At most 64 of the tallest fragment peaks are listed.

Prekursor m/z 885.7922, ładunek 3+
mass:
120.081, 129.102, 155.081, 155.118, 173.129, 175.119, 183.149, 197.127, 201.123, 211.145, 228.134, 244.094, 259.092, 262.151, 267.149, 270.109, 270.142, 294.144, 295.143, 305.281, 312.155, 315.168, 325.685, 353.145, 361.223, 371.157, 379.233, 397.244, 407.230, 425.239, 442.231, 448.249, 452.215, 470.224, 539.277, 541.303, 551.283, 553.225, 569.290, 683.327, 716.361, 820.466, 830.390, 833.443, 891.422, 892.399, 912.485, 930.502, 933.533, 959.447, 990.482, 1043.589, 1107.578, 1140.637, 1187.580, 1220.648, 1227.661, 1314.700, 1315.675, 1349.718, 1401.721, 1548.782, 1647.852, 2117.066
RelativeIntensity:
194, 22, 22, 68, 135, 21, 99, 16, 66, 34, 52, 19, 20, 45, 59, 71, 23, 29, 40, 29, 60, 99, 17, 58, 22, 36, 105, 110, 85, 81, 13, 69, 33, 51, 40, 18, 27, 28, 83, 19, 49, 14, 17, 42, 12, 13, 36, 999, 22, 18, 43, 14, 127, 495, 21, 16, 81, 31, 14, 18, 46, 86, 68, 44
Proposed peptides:
1) (pyro)-QISINPGDTVVFSSSPIPGNTISVSR | confident
Modified residues: cyclisation to pyroglutamate on the N-terminus | Calculated monoisotopic mass: 2654.3552 Da | Precursor mass error: -0.1 ppm | Explained intensity: 82% | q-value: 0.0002 | From protein: Ribonuclease J1 (rnjA, Q45493) | Protein positions: 318-343 | Order not shown by the fragments: Q1-S3, P6-V10, G19-I22
Labelled peaks: {"immonium F": 120.08, "internal PG": 155.08, "internal IS-CO": 173.13, "y1": 175.12, "internal PI-CO": 183.15, "a2": 197.13, "internal IS": 201.12, "internal PI": 211.15, "internal IN": 228.13, "y2": 262.15, "internal PGD": 270.11, "b3-H2O": 294.14, "b3": 312.16, "internal SIN": 315.17, "y3": 361.22, "internal PGDT": 371.16, "a4": 397.24, "b4-H2O": 407.23, "b4": 425.24, "y4": 448.25, "internal PGDTV": 470.22, "b5": 539.28, "internal PGDTVV": 569.29, "y8": 833.44, "b9-H2O": 891.42, "b9-NH3": 892.40, "y9-H2O": 912.49, "y9": 930.50, "b10-H2O": 990.48, "y10": 1043.59, "b11": 1107.58, "y11": 1140.64, "y12": 1227.66, "y13": 1314.70, "y14": 1401.72, "y15": 1548.78, "y16": 1647.85, "y21": 2117.07}

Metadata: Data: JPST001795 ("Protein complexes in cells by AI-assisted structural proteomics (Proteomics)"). The material is from Bacillus subtilis subsp. subtilis str. 168. Cells lysed with lysozyme and sonication, proteins precipitated with chloroform/methanol, reduced, alkylated with acrylamide and digested with LysC/trypsin, then cleaned on C18 StageTips; 90 min reversed-phase nanoLC on a Q Exactive HF with HCD. Conditions of this sample: strain: 168. enzyme=trypsin.